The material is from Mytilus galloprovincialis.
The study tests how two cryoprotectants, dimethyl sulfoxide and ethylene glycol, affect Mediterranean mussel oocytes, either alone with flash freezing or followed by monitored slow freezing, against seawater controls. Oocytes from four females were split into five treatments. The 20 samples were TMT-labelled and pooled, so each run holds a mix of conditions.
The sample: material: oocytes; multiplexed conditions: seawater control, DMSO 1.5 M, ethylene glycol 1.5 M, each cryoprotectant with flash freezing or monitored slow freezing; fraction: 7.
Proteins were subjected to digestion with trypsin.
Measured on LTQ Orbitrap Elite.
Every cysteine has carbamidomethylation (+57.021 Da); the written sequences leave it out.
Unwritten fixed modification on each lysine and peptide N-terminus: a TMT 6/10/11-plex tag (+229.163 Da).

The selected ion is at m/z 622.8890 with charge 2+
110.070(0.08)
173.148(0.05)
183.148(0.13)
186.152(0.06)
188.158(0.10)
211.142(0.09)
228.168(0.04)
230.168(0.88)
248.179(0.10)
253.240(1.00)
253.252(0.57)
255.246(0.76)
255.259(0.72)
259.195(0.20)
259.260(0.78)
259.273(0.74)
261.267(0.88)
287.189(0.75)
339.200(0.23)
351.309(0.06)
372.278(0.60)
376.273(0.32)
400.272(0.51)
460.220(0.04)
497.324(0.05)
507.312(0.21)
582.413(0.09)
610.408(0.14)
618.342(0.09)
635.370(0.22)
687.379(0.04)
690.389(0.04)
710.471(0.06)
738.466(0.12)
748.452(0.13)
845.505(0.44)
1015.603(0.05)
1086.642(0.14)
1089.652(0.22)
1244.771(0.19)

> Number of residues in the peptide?
7 residues long.

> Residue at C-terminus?
K, that is, lysine.

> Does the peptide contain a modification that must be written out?
No, none.

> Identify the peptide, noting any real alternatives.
{"GLPLQMK": "99%"}

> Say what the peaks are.
y1 376.273
y2 507.312
y3 635.370
y4 748.452
y5 845.505
b1 287.189
b2 400.272
b3 497.324
b4 610.408
b5 738.466
y3-NH3 618.342
a1 259.195
a2 372.278
a4 582.413
a5 710.471
prec 1244.771
internal-PLQ 339.200
cleaved tag 230.168

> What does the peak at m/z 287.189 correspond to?
The signal at m/z 287.189 is annotated b1: the first residue (G), charge 1+.